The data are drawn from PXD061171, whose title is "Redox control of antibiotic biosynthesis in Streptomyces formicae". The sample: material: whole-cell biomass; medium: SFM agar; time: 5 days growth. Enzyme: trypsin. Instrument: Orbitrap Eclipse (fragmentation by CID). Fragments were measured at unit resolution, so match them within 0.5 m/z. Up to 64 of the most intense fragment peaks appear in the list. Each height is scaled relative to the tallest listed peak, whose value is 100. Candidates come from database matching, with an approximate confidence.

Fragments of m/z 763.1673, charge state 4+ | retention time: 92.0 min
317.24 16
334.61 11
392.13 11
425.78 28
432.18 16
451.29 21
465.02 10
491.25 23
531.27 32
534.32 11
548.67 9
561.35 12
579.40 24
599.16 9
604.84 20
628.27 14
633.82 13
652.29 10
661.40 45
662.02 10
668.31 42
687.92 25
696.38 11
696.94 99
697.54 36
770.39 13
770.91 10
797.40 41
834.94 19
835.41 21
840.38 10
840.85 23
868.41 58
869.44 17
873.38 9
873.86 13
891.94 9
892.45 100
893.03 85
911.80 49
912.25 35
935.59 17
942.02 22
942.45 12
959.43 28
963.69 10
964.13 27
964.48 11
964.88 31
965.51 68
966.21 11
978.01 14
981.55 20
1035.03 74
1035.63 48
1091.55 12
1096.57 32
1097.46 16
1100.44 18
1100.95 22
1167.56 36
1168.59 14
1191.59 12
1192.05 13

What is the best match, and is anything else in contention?
[TMTpro]-K[TMTpro]LPSSSLAFEDVADLAEHVDAAR
Posterior probability: 0.99
Close rivals: none close

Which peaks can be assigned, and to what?
y3 317.24
y6(2+) 334.61
b2(2+) 425.78
y4 432.18
y9(2+) 491.25
y5 531.27
b5(2+) 561.35
b6(2+) 604.84
y12(2+) 633.82
b7(2+) 661.40
y6 668.31
b8(2+) 696.94
b9(2+) 770.39
y7 797.40
b10(2+) 834.94
y8 868.41
y8 isotope 869.44
b11(2+) 892.45
b20(3+) 911.80
b12(2+) 942.02
y9-NH3 964.48
y18(2+) 964.88
b13(2+) 978.01
y9 981.55
b14(2+) 1035.03
b15(2+) or y21-H2O(2+) 1091.55
y10 1096.57
y10 isotope 1097.46
y21(2+) 1100.44
y11 1167.56
y11 isotope 1168.59

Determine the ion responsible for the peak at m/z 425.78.
The ion b2(2+) gives the peak at m/z 425.78; it corresponds to the first 2 residues (KL), charge 2+.

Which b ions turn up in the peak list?
b2, b5, b6, b7, b8, b9, b10, b11, b12, b13, b14 and b20.

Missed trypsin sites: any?
1 altogether: after K1.

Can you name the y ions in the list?
y3, y4, y5, y6, y7, y8, y9, y10, y11, y12, y18 and y21.